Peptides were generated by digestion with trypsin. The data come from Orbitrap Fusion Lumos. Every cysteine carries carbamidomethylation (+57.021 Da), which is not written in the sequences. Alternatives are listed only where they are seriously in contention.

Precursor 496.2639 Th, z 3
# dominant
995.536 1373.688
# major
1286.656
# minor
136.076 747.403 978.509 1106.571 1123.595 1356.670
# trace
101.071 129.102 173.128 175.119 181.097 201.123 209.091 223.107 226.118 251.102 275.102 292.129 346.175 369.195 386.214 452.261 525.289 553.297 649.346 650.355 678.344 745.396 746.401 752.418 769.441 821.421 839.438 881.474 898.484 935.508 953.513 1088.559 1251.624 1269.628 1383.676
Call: ISYQPENIRPNR, 99%
Chemical formula: C64H103N21O20
Precursor error: +0.7 ppm
Bond coverage: 8 of 11
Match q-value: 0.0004
Residues the ladder does not order: N7-R9, P10-N11
Fragment matches:
- 175.119: y1
- 386.214: y3
- 769.441: y6
- 898.484: y7
- 995.536: y8
- 1123.595: y9
- 1286.656: y10
- 1373.688: y11
- 201.123: b2
- 525.289: y4-NH3
- 752.418: y6-NH3
- 978.509: y8-NH3
- 1106.571: y9-NH3
- 553.297: y9-H2O^2
- 1269.628: y10-NH3
- 1356.670: y11-NH3
- 678.344: y11-H2O^2
- 346.175: b3-H2O
- 173.128: a2
- 223.107: internal SY-CO
- 226.118: internal QP
- 251.102: internal SY
- 292.129: internal YQ
- 101.071: imm. Q
- 136.076: imm. Y